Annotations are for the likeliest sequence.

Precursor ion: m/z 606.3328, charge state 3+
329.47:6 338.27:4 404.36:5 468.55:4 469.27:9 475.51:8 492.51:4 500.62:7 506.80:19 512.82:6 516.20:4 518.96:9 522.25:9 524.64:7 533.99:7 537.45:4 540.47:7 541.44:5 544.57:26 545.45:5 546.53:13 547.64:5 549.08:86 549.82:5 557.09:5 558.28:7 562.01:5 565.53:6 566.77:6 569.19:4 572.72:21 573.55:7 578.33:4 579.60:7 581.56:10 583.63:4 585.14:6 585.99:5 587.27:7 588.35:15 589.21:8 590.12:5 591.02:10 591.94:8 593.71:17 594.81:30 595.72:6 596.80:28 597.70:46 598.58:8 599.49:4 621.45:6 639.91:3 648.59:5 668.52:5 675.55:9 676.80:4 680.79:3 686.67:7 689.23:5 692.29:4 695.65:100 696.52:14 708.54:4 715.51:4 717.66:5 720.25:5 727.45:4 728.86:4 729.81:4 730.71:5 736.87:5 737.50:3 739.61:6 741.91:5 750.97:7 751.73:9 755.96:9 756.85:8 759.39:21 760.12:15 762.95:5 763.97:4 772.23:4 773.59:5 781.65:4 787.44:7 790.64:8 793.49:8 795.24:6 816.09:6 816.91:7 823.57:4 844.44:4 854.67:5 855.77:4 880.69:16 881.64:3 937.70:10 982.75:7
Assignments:
404.36 y_3
469.27 y_8^2+
475.51 y_4
506.80 y_13^3+
544.57 y_14^3+
546.53 y_5
547.64 y_5 iso1
581.56 y_10-H2O^2+ or y_15-H2O^3+
675.55 y_6
695.65 y_12^2+
751.73 b_7
790.64 y_7
880.69 b_8 or y_15^2+
937.70 y_8
Call: GEIKPLLEFDEAATKR
Estimated probability: 99%
Alternatives: none
Modified residues: none | Elemental formula: C81H133N21O26 | Theoretical neutral mass: 1815.9731 Da | Share of listed intensity explained: 26% | Bonds covered: 10 of 15 | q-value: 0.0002 | Protein match: Uncharacterized protein (SELMODRAFT_153968, D8S0R8) | Precursor neutral mass: 1815.977 Da | Order taken from the database: G1-E2, P5-L7, T14-R16

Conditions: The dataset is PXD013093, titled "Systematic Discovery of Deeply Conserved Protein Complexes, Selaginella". The sample was sourced from Selaginella moellendorffii. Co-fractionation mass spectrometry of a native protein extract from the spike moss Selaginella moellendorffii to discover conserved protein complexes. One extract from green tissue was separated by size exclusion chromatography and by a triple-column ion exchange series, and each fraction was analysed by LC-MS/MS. Sample details: run type: fraction series; material: green tissue; extract: native protein extract, size exclusion chromatography; fraction: SEC fraction 06. The peptides result from digestion with trypsin. The experiment used Orbitrap Fusion Lumos as its mass spectrometer. Fragment m/z values are accurate only to about 0.5.